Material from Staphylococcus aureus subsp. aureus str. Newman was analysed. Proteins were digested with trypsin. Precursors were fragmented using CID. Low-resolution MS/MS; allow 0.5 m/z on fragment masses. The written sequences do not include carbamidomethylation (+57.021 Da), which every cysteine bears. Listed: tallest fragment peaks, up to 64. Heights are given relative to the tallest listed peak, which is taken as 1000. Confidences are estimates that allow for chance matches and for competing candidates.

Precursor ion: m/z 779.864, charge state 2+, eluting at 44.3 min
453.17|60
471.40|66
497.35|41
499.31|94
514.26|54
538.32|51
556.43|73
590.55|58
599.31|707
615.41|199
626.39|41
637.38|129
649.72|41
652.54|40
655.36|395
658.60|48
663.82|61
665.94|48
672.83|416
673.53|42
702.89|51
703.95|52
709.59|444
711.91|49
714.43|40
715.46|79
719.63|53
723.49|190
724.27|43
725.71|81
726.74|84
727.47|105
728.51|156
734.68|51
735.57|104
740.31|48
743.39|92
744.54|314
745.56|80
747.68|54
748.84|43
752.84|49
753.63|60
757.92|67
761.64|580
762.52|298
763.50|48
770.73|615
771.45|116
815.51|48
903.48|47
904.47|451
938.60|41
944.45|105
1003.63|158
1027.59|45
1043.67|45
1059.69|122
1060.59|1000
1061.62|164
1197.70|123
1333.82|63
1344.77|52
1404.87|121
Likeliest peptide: LTFHGVCETCQAK[Label:13C(6)15N(2)]
Reliability: 99%
Molecular formula: C59[13C]6H103N17[15N]2O21S2
Matched intensity: 64%
Protein match: Iron uptake regulatory protein (NWMN_1406, A0A0H3KGM3)
Measured neutral mass: 1557.713 Da
Fragment matches: a4 = 471.40, y4-NH3 = 497.35, b4 = 499.31, y4 = 514.26, b5-H2O = 538.32, b5 = 556.43, y10^2 = 599.31, y5 = 615.41, b6-H2O = 637.38, b6 = 655.36, y11^2 = 672.83, y12^2 = 723.49, y6-NH3 = 727.47, y6 = 744.54, y6 isotope = 745.56, prec-H2O^2 = 770.73, b7 = 815.51, y7 = 904.47, b8 = 944.45, y8 = 1003.63, b9-H2O = 1027.59, y9-NH3 = 1043.67, y9 = 1060.59, y9 isotope = 1061.62, y10 = 1197.70, b11 = 1333.82, y11 = 1344.77, b12 = 1404.87